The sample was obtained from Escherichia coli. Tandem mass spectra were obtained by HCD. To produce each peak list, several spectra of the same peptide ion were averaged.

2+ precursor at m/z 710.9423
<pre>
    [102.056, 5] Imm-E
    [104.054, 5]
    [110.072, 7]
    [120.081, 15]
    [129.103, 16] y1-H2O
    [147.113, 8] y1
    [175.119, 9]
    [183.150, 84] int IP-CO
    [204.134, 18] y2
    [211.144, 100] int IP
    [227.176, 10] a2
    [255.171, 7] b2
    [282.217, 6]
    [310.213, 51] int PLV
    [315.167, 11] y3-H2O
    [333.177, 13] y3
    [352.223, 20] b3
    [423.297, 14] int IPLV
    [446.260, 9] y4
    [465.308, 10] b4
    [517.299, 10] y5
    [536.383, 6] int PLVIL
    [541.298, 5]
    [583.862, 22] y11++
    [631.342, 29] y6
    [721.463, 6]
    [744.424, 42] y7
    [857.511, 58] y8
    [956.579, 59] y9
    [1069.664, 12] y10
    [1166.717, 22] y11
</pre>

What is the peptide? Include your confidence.
1. (fo)-LIPLVILNALEGK (prob. 99%)